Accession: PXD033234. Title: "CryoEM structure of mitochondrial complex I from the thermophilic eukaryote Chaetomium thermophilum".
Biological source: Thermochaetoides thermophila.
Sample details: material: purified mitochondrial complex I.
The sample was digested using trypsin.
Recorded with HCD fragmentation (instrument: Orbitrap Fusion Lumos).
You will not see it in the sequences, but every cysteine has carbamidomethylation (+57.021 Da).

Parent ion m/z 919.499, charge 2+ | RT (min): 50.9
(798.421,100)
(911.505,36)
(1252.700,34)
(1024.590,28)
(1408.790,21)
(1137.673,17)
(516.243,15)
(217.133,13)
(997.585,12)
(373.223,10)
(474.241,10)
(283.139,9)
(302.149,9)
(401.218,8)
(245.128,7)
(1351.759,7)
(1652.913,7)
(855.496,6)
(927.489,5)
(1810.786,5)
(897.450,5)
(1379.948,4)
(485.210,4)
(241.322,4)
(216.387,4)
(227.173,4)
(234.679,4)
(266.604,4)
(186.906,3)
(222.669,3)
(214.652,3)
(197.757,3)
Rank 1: NAPFGVDLLLPQVGGNAR
Posterior probability: 99%
Chemical formula: C82H132N24O24; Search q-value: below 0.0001; Taxon: Chaetomium thermophilum
Assignments: 217.133 PF-28 internal, 227.173 LL internal, 245.128 PF internal, 283.139 b3, 302.149 PFG internal, 401.218 PFGV internal, 474.241 y5, 516.243 PFGVD internal, 798.421 y8, 911.505 y9, 927.489 b9, 1024.590 y10, 1137.673 y11, 1252.700 y12, 1351.759 y13, 1408.790 y14, 1652.913 y16